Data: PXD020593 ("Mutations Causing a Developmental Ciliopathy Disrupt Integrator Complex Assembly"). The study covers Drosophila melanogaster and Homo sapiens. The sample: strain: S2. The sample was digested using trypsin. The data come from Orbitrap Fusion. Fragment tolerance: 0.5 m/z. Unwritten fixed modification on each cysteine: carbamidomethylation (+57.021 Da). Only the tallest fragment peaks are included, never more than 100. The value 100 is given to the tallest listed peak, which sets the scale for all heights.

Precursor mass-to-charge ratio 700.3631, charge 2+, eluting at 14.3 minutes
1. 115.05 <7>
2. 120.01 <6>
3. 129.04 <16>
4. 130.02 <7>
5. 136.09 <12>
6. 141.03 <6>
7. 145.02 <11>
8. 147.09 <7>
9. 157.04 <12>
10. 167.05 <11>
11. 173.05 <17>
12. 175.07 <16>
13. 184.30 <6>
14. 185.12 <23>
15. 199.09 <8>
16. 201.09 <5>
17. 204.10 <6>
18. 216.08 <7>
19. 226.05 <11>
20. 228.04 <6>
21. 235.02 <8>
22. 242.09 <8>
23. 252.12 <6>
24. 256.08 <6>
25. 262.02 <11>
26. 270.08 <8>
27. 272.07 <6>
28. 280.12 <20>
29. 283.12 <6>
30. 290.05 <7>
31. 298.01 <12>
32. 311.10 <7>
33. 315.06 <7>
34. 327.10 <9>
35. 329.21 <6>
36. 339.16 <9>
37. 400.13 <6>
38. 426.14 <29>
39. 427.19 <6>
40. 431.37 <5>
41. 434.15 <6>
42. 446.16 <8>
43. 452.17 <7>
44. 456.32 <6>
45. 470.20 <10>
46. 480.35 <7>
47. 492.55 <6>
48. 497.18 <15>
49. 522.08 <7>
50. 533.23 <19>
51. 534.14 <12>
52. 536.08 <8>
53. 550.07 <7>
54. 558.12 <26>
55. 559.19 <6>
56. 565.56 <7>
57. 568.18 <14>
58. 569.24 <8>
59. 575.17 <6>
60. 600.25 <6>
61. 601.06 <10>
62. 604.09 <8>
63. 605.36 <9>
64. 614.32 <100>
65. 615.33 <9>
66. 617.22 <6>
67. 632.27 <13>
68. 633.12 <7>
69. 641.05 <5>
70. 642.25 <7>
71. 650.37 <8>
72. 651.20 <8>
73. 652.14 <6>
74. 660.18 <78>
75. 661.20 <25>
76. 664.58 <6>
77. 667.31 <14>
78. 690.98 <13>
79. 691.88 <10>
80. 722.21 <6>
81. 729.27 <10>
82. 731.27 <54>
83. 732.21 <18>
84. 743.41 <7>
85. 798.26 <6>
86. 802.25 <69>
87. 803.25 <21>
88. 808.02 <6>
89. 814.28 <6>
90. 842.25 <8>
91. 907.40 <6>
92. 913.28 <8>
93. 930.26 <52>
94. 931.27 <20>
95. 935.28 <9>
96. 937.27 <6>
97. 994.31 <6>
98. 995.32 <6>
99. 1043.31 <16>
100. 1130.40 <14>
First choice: TAPSLQAAPSATER
Estimated confidence: confident, 99%
Formula: C58H98N18O22; Error: +1.0 ppm; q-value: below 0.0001; Species: Drosophila melanogaster; Stretches of unproven order: T1-A2, P9-E13
Assignments:
614.32 y12^2
660.18 y6
802.25 y8
731.27 y7
930.26 y9
661.20 y6 13C
803.25 y8 13C
931.27 y9 13C
732.21 y7 13C
173.05 b2
1043.31 y10
175.07 y1
1130.40 y11
157.04 y1-H2O
145.02 a2
470.20 b5
339.16 b4-H2O
913.28 y9-NH3
270.08 b3
242.09 a3
642.25 y6-H2O
452.17 b5-H2O
907.40 b10-NH3
252.12 b3-H2O
722.21 b8-H2O